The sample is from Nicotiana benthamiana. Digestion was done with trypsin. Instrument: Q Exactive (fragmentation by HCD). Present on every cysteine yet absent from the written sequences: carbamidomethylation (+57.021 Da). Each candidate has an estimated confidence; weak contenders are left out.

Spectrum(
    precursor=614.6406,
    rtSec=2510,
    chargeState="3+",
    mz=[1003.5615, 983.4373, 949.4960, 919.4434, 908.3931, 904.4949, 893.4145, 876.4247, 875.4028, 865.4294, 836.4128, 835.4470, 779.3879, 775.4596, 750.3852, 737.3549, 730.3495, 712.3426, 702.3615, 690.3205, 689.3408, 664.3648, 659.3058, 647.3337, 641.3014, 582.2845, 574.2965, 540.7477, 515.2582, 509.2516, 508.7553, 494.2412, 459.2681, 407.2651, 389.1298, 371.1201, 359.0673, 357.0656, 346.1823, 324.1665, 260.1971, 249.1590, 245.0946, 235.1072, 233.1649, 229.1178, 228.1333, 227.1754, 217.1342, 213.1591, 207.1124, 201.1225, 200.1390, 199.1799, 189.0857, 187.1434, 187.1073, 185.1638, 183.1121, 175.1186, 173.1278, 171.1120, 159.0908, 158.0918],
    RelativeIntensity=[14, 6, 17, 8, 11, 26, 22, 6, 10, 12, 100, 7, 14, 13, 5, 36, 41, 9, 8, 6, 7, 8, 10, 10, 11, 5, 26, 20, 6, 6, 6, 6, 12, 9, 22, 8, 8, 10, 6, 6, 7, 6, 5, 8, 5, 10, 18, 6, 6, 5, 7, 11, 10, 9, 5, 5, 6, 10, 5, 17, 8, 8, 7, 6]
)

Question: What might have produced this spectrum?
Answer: SVHSTFAYLGDQEFLK
Estimated confidence: almost certain, 99%
Competing matches: nothing close

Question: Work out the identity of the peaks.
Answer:
ion	m/z
y2	260.1971
y3	407.2651
y5	664.3648
y6	779.3879
y7	836.4128
y8	949.4960
b2	187.1073
b3	324.1665
b6	659.3058
b7	730.3495
b8	893.4145
y5-NH3	647.3337
b6-H2O	641.3014
b7-H2O	712.3426
b8-H2O	875.4028

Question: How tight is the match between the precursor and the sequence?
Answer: Theory gives m/z 614.6405; the error is then +0.2 ppm.

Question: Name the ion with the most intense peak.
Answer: The peak at m/z 836.4128 is the ion y7, which here means the last 7 residues (GDQEFLK), charge 1+.